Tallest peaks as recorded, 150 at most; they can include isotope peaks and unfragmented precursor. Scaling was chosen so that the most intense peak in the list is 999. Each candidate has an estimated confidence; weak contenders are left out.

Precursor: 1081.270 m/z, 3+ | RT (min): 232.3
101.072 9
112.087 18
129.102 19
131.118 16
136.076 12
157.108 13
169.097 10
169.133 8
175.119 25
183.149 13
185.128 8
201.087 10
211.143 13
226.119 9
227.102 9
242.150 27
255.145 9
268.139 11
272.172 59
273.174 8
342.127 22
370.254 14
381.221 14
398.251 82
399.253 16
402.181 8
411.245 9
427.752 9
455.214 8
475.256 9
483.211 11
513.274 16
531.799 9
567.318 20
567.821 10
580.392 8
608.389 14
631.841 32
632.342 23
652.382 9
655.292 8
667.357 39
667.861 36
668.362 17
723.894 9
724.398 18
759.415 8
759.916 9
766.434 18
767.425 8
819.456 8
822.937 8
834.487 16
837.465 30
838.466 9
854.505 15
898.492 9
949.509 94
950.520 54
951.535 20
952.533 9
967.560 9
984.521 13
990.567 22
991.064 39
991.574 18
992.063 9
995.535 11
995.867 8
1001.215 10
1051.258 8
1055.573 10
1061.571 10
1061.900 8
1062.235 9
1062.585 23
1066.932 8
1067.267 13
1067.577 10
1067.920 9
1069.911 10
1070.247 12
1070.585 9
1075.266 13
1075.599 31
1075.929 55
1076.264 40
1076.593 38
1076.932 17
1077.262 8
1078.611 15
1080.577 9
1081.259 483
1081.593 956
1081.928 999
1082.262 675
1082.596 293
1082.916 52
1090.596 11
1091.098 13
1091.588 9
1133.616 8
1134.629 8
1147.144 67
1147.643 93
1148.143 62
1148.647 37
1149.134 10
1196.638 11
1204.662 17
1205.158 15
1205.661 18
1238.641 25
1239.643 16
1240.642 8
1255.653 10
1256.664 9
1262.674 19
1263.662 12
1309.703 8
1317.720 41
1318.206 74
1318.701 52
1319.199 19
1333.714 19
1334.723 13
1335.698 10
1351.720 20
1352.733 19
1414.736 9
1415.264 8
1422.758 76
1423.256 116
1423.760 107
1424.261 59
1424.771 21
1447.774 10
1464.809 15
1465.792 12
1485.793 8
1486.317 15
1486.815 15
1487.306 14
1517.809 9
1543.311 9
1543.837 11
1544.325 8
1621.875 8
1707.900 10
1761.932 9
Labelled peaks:
101.072	imm(Q)
112.087	imm(R-NH3)
157.108	y1-H2O
175.119	y1
183.149	int PL-CO
185.128	int LA
201.087	int AE
211.143	int PL
227.102	int PE
242.150	b2
255.145	y2-NH3
272.172	y2
273.174	y2 isotope
342.127	int PED
370.254	a3
381.221	b3-NH3
398.251	b3
399.253	b3 isotope
402.181	int LC[Carbamidomethyl]Q
411.245	y3-NH3
427.752	y7++
455.214	int LPED
475.256	b8++
531.799	b9++
567.318	b10++
567.821	b10++ isotope
580.392	a5
608.389	b5
631.841	b11++
632.342	b11++ isotope
652.382	y5-NH3
655.292	int PEDLAE
667.357	b12++
667.861	b12++ isotope
668.362	b12++ 2nd isotope
723.894	b13++
759.415	b14++
759.916	b14++ isotope
766.434	y6-NH3
819.456	y14++
822.937	b16-NH3++
834.487	b7
837.465	y7-NH3
838.466	y7-NH3 isotope
854.505	y7
898.492	y16++
949.509	b8
950.520	b8 isotope
967.560	y8
990.567	y18++
991.064	y18++ isotope
991.574	y18++ 2nd isotope
1062.585	b9
1075.266	p-H2O+++
1075.599	p-NH3+++
1075.929	p-NH3+++ isotope
1076.264	p-NH3+++ 2nd isotope
1076.593	p-NH3+++ 3rd isotope
1078.611	y9-NH3
1081.259	p+++
1081.593	p+++ isotope
1081.928	p+++ 2nd isotope
1082.262	p+++ 3rd isotope
1090.596	y20++
1091.098	y20++ isotope
1133.616	b10
1134.629	b10 isotope
1147.144	y21++
1147.643	y21++ isotope
1148.143	y21++ 2nd isotope
1148.647	y21++ 3rd isotope
1204.662	y22++
1205.158	y22++ isotope
1205.661	y22++ 2nd isotope
1238.641	y10-NH3
1239.643	y10-NH3 isotope
1240.642	y10-NH3 2nd isotope
1255.653	y10
1256.664	y10 isotope
1262.674	b11
1317.720	y24++
1333.714	b12
1334.723	b12 isotope
1351.720	y11-NH3
1352.733	y11-NH3 isotope
1422.758	y26++
1423.256	y26++ isotope
1423.760	y26++ 2nd isotope
1424.261	y26++ 3rd isotope
1464.809	y12-NH3
1485.793	b27++
1517.809	b14
1707.900	y15-NH3
Sequences that fit:
1. LQRPLPEDLAEALASGVILC[Carbamidomethyl]QLANQLRPR, probability 99%
Modified residues: carbamidomethylation on C20
Molecular formula: C141H241N43O42S
Bonds covered: 17 of 28
Source protein: Leucine-rich repeat and calponin homology domain-containing protein 4 (LRCH4, O75427)
Species: Homo sapiens
Measured neutral mass: 3240.788 Da
Order not fixed by the main ion series: L1-Q2, P4-L5, P6-E7, G16-L19, C20-Q21, A23-R27

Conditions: The sample was taken from Homo sapiens. Experimental condition: material: peripheral blood mononuclear cells; treatment: inflammatory stimulation plus dexamethasone; extract: nuclear proteins; method: Q Exactive LC-MS/MS. Proteins were digested with trypsin. The technique used to fragment the peptides was HCD.